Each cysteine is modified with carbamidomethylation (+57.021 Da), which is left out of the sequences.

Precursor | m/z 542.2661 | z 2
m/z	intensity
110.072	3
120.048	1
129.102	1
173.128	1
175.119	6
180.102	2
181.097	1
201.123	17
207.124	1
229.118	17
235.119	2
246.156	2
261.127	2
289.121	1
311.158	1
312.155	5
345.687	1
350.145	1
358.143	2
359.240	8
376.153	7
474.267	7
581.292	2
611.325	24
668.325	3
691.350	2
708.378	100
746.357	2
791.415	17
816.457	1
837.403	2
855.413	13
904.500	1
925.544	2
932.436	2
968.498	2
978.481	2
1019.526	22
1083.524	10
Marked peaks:
175.12	y1 +R
246.16	y2 +A
359.24	y3 +L
474.27	y4 +D
611.33	y5 +H
708.38	y6 +P
855.41	y7 +M[+15.9949]
968.50	y8 +L
229.12	b2 +DL
376.15	b3 +M[+15.9949]
691.35	y6-NH3
345.69	y6-H2O++
791.42	y7-CH4SO
837.40	y7-H2O
904.50	y8-CH4SO
312.16	b3-CH4SO
358.14	b3-H2O
201.12	a2
1083.52	p
207.12	int(PH-CO)
235.12	int(PH)
261.13	int(LM[+15.9949])
350.15	int(PHD)
110.07	imm. H
Call: DLM[+15.9949]PHDLAR
ID confidence: 0.99
Competing matches: nothing close
Chemical formula: C45H74N14O15S
Calculated mass: 1082.5179 Da
Matched intensity: 84%
Bonds covered: 8 of 8
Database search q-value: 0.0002
Source protein: Trifunctional enzyme subunit beta, mitochondrial (HADHB, P55084)
Location: 73-81
Observed mass: 1082.518 Da
Order not shown by the fragments: none

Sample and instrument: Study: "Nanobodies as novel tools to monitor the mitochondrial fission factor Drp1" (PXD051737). Derived from Homo sapiens. Recorded for this sample: strain: U2OS; material: cell lysate pull-down (bound fraction); extract: nanotrap immunoprecipitation. Cleaved with trypsin. Analysis was carried out on Q Exactive HF. The software merged each recognised isotope cluster into one peak at charge 1.